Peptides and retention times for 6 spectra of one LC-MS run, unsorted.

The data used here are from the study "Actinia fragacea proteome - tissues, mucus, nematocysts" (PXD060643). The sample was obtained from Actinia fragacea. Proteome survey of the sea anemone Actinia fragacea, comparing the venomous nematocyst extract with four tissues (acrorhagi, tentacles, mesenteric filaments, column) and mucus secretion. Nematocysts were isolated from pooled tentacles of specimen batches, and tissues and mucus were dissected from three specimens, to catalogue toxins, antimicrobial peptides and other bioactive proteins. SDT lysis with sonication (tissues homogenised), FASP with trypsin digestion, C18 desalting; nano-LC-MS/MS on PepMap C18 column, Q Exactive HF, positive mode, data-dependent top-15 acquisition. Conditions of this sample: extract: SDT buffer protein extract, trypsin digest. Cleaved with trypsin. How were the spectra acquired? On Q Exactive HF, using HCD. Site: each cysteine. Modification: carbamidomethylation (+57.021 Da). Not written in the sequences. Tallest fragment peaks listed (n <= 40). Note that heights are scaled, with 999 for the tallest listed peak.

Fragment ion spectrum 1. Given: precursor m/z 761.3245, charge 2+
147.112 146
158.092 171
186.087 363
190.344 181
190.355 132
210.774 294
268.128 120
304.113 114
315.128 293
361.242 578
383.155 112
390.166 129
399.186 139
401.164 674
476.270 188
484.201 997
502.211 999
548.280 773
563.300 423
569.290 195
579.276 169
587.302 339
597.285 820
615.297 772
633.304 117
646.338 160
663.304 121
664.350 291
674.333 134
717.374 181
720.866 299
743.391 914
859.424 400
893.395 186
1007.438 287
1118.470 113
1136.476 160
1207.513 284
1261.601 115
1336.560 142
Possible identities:
1. NAEAENTEDPEFR (confident, 99%)
Fragment annotation:
548.28,y4
663.30,y5
893.40,y7
1007.44,y8
1136.48,y9
1207.51,y10
1336.56,y11
186.09,b2
315.13,b3
1118.47,y9-H2O
158.09,a2
401.16,int AEAE
Elution time: 23.1 minutes

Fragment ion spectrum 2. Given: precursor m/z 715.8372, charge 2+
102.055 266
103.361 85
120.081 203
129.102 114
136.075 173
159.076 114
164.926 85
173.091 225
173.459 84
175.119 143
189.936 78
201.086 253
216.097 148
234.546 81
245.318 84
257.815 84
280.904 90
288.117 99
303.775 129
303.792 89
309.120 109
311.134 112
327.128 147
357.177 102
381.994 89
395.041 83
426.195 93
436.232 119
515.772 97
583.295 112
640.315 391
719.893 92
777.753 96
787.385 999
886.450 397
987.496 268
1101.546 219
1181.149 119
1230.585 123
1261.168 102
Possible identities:
1. AEENTVFGFFNR (confident, 99%)
Fragment annotation:
175.12,y1
436.23,y3
583.30,y4
640.32,y5
787.39,y6
886.45,y7
987.50,y8
1101.55,y9
1230.59,y10
201.09,b2
173.09,a2
216.10,int NT
102.06,imm E
120.08,imm F
Elution time: 63.1 minutes

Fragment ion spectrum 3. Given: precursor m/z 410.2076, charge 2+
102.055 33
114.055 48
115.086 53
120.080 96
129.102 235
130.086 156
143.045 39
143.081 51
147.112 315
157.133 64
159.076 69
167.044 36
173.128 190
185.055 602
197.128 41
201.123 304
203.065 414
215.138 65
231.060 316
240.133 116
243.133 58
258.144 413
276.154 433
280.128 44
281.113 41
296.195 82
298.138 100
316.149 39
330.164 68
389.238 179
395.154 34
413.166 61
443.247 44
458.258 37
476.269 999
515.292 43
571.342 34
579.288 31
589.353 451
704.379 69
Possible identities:
1. DDISIEK (confident, 99%)
Fragment annotation:
147.11,y1
276.15,y2
389.24,y3
476.27,y4
589.35,y5
704.38,y6
231.06,b2
129.10,y1-H2O
130.09,y1-NH3
258.14,y2-H2O
458.26,y4-H2O
571.34,y5-H2O
413.17,b4-H2O
203.07,a2
316.15,a3
173.13,int IS-CO
201.12,int IS
215.14,int IE-CO
243.13,int IE
330.16,int SIE
443.25,int ISIE
102.06,imm E
Elution time: 20.4 minutes

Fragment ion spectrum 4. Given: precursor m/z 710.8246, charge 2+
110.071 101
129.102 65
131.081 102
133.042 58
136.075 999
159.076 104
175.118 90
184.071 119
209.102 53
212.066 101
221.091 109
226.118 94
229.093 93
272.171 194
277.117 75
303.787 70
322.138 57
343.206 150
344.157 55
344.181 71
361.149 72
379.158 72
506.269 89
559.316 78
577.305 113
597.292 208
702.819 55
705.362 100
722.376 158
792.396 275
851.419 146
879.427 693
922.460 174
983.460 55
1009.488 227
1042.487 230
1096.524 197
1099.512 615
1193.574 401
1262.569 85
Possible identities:
1. SAYGYSSQAYAPR (confident, 99%)
Fragment annotation:
175.12,y1
272.17,y2
343.21,y3
506.27,y4
577.31,y5
705.36,y6
792.40,y7
879.43,y8
1042.49,y9
1099.51,y10
1262.57,y11
159.08,b2
322.14,b3
379.16,b4
361.15,b4-H2O
131.08,a2
221.09,int YG
136.08,imm Y
Elution time: 28.2 minutes

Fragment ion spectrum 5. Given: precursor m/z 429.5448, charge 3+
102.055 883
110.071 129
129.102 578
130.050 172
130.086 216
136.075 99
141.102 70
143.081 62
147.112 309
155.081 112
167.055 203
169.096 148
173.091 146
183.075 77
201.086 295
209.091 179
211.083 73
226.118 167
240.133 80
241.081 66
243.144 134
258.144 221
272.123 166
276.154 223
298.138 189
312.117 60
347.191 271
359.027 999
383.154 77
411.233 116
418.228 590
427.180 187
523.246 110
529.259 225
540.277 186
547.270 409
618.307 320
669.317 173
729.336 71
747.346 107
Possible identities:
1. NKPAEEAEAAEK (confident, 99%)
Fragment annotation:
147.11,y1
276.15,y2
347.19,y3
418.23,y4
547.27,y5
618.31,y6
747.35,y7
243.14,b2
411.23,b4
540.28,b5
669.32,b6
129.10,y1-H2O
130.09,y1-NH3
258.14,y2-H2O
529.26,y5-H2O
729.34,y7-H2O
226.12,b2-NH3
523.25,b5-NH3
141.10,int PA-CO
143.08,int AA
169.10,int PA
173.09,int AE-CO
183.08,int AE-H2O
201.09,int AE
272.12,int AEA
298.14,int PAE
427.18,int PAEE
102.06,imm E
Elution time: 8.4 minutes

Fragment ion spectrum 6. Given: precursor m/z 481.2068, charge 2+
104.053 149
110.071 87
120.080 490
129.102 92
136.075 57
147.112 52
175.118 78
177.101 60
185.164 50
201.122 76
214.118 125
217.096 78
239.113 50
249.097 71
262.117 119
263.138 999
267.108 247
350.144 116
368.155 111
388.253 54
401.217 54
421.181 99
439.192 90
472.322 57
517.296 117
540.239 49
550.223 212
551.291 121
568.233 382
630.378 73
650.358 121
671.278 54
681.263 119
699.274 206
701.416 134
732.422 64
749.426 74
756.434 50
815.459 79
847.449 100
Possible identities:
1. EHTAEMPF (confident, 98%)
Fragment annotation:
263.14,y2
267.11,b2
368.16,b3
439.19,b4
568.23,b5
699.27,b6
350.14,b6(2+)
249.10,b2-H2O
421.18,b4-H2O
550.22,b5-H2O
681.26,b6-H2O
239.11,a2
540.24,a5
671.28,a6
104.05,imm M
110.07,imm H
120.08,imm F
Elution time: 35.8 minutes